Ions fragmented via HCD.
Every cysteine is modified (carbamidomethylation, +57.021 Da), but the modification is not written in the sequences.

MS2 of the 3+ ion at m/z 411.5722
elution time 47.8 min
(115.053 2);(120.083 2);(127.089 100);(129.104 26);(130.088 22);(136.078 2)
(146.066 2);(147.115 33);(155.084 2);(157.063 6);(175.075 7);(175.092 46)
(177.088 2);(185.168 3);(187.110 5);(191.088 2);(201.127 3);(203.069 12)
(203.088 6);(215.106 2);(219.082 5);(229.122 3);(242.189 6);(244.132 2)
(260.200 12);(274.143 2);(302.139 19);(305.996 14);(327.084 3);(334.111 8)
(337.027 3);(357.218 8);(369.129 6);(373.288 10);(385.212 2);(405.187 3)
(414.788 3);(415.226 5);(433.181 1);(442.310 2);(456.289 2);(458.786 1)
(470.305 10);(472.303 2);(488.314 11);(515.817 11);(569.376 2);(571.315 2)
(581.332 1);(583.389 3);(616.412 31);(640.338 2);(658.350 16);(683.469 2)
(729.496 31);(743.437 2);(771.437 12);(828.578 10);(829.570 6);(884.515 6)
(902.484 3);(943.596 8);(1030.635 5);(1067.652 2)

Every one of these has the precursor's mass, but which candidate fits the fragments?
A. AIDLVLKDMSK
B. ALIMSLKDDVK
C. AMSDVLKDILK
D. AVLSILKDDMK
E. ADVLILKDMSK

AMSDVLKDILK, candidate C. Number of matched b and y ions: 2 for A, 2 for B, 12 for C, 2 for D and 2 for E.

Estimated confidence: secure, 99%
Explained peaks: 147.115 [y1], 260.200 [y2], 373.288 [y3], 488.314 [y4], 616.412 [y5], 729.496 [y6], 414.788 [y7++], 943.596 [y8], 472.303 [y8++], 1030.635 [y9], 515.817 [y9++], 581.332 [y10++], 203.088 [b2], 129.104 [y1-H2O], 130.088 [y1-NH3], 242.189 [y2-H2O], 470.305 [y4-H2O], 175.092 [a2], 175.075 [internal SD-CO], 187.110 [internal DV-CO], 191.088 [internal MS-CO], 201.127 [internal DI-CO], 203.069 [internal SD], 215.106 [internal DV], 219.082 [internal MS], 229.122 [internal DI], 244.132 [internal KD], 302.139 [internal SDV], 334.111 [internal MSD], 357.218 [internal LKD], 415.226 [internal SDVL], 433.181 [internal MSDV], 456.289 [internal DVLK]